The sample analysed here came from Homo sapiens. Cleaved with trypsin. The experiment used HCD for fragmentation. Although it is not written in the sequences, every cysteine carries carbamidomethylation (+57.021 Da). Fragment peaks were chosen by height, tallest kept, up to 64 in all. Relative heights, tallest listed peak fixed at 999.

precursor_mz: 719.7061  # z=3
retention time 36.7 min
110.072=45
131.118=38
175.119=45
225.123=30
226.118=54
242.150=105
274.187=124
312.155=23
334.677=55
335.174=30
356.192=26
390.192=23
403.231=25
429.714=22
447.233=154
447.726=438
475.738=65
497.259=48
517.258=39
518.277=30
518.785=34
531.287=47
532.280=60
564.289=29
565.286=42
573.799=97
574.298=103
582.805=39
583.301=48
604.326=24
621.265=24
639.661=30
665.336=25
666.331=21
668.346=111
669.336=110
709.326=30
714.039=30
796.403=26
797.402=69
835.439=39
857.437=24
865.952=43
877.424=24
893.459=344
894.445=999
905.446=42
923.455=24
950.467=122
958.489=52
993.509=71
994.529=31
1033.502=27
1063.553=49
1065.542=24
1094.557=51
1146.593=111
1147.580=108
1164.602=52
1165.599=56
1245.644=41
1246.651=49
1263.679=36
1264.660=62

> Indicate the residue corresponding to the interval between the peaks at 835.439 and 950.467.
gap=115.028; residue=aspartate (D); residue mass=115.027

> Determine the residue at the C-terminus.
R, that is, arginine.

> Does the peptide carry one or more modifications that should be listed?
Yes, the peptide carries deamidation on Q14.

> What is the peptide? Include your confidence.
LQNAHTGLDLTVPQ[+0.9840]HQEVR
Assignment confidence: near certain, 98%
Lower-ranked matches: none close

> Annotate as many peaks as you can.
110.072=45 immonium H
131.118=38 ?
175.119=45 y1+
225.123=30 b2-NH3+
226.118=54 ?
242.150=105 b2+
274.187=124 y2+
312.155=23 ?
334.677=55 y5++
335.174=30 ?
356.192=26 b3+
390.192=23 y6-H2O++
403.231=25 y3+
429.714=22 ?
447.233=154 ?
447.726=438 y7++
475.738=65 b9++
497.259=48 y8++
517.258=39 ?
518.277=30 ?
518.785=34 ?
531.287=47 y4+
532.280=60 b10++
564.289=29 b5+
565.286=42 ?
573.799=97 b11-H2O++
574.298=103 b11-H2O++ isotope
582.805=39 b11++
583.301=48 b11++ isotope
604.326=24 y10++
621.265=24 int PQ[+0.9840]HQE
639.661=30 ?
665.336=25 b6+
666.331=21 ?
668.346=111 y5+
669.336=110 ?
709.326=30 ?
714.039=30 precursor-NH3+++
796.403=26 ?
797.402=69 ?
835.439=39 b8+
857.437=24 y15-NH3++
865.952=43 y15++
877.424=24 y7-NH3+
893.459=344 ?
894.445=999 y7+
905.446=42 ?
923.455=24 ?
950.467=122 b9+
958.489=52 y17++
993.509=71 y8+
994.529=31 ?
1033.502=27 ?
1063.553=49 b10+
1065.542=24 ?
1094.557=51 y9+
1146.593=111 b11-H2O+
1147.580=108 b11-NH3+
1164.602=52 b11+
1165.599=56 b11+ isotope
1245.644=41 ?
1246.651=49 b12-NH3+
1263.679=36 b12+
1264.660=62 ?

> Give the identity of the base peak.
At m/z 894.445 the ion is y7+, which denotes the last 7 residues (PQHQEVR), charge 1+.